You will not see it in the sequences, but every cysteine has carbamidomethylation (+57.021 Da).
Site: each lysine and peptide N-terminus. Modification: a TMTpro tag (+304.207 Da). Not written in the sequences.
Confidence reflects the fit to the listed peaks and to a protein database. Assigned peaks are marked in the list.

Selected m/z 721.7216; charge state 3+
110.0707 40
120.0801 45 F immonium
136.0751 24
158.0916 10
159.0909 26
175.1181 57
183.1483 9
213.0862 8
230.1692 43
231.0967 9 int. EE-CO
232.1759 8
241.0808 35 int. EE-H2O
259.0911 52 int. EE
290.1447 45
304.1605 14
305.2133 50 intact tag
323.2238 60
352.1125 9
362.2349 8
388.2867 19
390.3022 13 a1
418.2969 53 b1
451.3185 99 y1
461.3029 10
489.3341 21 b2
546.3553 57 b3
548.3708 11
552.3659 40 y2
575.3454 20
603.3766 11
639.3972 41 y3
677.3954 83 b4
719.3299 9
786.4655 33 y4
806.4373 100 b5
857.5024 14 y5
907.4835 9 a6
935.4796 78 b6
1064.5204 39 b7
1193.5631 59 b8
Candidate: LAGMEEEELAFSTK [firm, 99%]
Mods: only the fixed ones
Matched intensity: 68%
Bonds covered: 13 of 13
Source protein: General transcription and DNA repair factor IIH helicase/translocase subunit XPB (Ercc3, P49135)
Observed mass: 2162.143 Da
Residues the ladder does not order: none

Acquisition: The sample material stems from Mus musculus. Experimental condition: material: chondrocytes; extract: total protein (unenriched); fraction: 11. The proteins had been digested by trypsin. Which instrument? Orbitrap Fusion Lumos.